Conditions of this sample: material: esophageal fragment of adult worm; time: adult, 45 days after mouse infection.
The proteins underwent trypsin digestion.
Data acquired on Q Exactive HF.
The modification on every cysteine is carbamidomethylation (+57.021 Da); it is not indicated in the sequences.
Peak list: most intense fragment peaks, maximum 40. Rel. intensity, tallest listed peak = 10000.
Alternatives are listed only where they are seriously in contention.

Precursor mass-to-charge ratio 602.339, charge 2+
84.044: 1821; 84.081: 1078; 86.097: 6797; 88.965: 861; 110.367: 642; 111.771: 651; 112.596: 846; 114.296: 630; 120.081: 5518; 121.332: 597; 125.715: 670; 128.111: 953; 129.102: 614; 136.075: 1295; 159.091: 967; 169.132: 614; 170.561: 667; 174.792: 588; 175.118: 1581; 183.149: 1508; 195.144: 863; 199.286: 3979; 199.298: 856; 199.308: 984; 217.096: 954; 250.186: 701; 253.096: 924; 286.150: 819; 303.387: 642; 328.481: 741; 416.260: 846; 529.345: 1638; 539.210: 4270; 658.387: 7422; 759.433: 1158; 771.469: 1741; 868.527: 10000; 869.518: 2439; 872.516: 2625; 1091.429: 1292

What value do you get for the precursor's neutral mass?
(m/z − 1.00728) × 2 = 1202.663 Da.

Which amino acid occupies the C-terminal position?
R = arginine.

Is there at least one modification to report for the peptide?
No, nothing to report.

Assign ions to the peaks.
84.044 is imm(E-H2O), 86.097 is imm(L/I), 120.081 is imm(F), 175.118 is y1, 217.096 is b2-H2O, 286.150 is y2-NH3, 416.260 is y3, 529.345 is y4, 658.387 is y5, 771.469 is y6, 868.527 is y7

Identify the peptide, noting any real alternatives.
FSTPLELLQR
Assignment confidence: 0.99